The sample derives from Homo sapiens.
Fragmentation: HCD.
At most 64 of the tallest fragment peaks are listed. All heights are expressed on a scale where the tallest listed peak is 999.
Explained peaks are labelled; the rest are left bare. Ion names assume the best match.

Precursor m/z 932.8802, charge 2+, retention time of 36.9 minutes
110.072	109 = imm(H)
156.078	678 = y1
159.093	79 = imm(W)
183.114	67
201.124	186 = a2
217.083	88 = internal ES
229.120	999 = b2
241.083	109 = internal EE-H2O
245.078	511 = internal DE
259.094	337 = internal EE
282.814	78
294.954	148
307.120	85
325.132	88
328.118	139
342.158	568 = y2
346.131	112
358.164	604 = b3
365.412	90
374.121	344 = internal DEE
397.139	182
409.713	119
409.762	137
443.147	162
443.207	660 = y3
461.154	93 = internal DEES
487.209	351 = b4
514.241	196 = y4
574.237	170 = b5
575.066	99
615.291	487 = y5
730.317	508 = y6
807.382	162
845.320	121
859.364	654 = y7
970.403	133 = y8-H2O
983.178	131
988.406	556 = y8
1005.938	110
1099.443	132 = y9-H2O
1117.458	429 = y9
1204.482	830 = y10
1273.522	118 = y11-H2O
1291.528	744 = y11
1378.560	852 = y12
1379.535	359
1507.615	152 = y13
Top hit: LDEESSSEEEDTATWH - secure
Chemical formula: C76H109N19O36 | Explained intensity: 83% | Bond coverage: 14 of 15 | Measured neutral mass: 1863.746 Da